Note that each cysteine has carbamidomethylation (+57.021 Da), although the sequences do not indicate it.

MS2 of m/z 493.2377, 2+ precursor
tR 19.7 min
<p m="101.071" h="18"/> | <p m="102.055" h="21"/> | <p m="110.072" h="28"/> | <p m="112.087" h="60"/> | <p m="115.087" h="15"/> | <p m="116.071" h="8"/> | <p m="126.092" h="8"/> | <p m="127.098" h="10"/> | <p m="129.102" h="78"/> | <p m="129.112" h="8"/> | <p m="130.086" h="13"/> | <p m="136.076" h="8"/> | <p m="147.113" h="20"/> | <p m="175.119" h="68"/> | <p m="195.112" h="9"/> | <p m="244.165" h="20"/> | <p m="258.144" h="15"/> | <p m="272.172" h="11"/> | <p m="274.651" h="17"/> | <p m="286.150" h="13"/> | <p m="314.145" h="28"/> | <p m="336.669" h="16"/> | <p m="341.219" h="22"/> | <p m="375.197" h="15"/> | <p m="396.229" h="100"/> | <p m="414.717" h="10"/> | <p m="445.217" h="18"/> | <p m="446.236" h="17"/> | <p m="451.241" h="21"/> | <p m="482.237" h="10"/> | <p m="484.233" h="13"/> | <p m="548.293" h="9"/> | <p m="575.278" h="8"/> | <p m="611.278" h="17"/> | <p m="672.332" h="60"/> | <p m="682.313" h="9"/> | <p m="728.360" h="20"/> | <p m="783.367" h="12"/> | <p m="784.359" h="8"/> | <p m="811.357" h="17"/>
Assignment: [Formyl]-ERPAEAER
Chance of being right: 0.75
Alternative assignments: nothing close
Assignments:
Imm-E	102.055
Imm-R-NH3	112.087
y1	175.119
a2	286.150
b2	314.145
y6++	336.669
y3	375.197
y7++	414.717
b4	482.237
prec-H2O++	484.233
y5	575.278
b5	611.278
y6	672.332
b6	682.313
a7	783.367
b7	811.357

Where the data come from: The analysed material came from Homo sapiens. Experimental condition: strain: VCaP; material: prostate cancer cell line. The proteins had been digested by trypsin. Run on Q Exactive Plus, fragmented with HCD.